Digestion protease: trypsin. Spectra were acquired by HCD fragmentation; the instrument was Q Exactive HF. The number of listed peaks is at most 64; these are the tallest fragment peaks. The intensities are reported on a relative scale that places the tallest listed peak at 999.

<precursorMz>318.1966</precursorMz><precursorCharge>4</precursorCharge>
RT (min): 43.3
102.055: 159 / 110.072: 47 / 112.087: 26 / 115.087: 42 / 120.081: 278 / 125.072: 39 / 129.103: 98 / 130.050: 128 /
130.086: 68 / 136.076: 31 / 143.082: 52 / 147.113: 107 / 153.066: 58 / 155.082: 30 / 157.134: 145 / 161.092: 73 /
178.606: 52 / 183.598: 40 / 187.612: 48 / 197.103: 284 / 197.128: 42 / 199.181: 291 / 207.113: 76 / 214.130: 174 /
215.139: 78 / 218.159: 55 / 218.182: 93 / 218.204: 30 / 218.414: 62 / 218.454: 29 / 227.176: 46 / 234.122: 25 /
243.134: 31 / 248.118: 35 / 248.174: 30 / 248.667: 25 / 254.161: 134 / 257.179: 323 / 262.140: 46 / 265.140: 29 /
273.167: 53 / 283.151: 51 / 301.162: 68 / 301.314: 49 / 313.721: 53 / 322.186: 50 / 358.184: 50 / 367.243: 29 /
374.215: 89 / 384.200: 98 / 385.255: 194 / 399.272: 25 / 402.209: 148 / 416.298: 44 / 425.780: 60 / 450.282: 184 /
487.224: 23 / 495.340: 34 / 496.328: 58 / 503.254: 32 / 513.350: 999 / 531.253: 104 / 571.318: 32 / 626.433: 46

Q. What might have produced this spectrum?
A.
1. GRSTELIPRLK 99%

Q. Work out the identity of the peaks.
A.
m/z 513.350: y4
m/z 257.179: y4++
m/z 199.181: int. LI-CO
m/z 197.103: b2-NH3
m/z 214.130: b2
m/z 102.055: imm E
m/z 402.209: b4
m/z 254.161: int. PR
m/z 147.113: y1
m/z 531.253: b5
m/z 129.103: y1-H2O
m/z 384.200: b4-H2O
m/z 374.215: a4
m/z 215.139: int. EL-CO
m/z 130.086: y1-NH3
m/z 301.162: b3
m/z 425.780: y7-H2O++
m/z 496.328: y4-NH3
m/z 313.721: y5++
m/z 273.167: a3
m/z 283.151: b3-H2O
m/z 227.176: int. LI
m/z 626.433: y5
m/z 416.298: y3
m/z 495.340: y4-H2O
m/z 503.254: a5
m/z 243.134: int. EL
m/z 367.243: int. IPR
m/z 112.087: imm R-NH3
m/z 248.667: y4-NH3++
m/z 399.272: y3-NH3

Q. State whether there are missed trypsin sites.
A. Cleavage was missed after R2 and R9, for a total of 2.

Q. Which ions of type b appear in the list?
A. b2, b3, b4 and b5.

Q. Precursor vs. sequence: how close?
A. The deviation from the calculated m/z of 318.1964 is +0.6 ppm.